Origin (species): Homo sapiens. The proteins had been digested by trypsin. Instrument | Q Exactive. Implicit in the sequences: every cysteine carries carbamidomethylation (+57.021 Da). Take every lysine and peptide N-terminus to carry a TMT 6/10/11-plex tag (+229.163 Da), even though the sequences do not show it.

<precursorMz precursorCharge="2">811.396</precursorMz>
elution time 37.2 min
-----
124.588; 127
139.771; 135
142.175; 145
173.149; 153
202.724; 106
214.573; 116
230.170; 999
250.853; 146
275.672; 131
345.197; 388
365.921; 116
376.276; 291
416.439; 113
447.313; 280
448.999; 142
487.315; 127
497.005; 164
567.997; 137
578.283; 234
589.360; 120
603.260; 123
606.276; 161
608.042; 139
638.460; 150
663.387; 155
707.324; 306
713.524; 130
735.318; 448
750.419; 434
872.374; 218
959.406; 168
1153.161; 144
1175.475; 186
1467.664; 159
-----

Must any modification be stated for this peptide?
None to report.

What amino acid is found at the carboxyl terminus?
It is lysine (K).

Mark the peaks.
m/z 376.276: y(1)+
m/z 447.313: y(2)+
m/z 663.387: y(4)+
m/z 750.419: y(5)+
m/z 345.197: b(1)+
m/z 606.276: b(3)+
m/z 735.318: b(4)+
m/z 872.374: b(5)+
m/z 959.406: b(6)+
m/z 1175.475: b(8)+
m/z 578.283: a(3)+
m/z 707.324: a(4)+
m/z 230.170: tag ion

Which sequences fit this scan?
{"DTCEHSSEAK": "99%"}

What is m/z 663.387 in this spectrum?
The ion y(4)+ accounts for m/z 663.387: the last 4 residues (SEAK), charge 1+.

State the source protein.
Single-stranded DNA-binding protein 3 (SSBP3, Q9BWW4), residues 78 to 87.

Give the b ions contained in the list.
b1, b3, b4, b5, b6 and b8.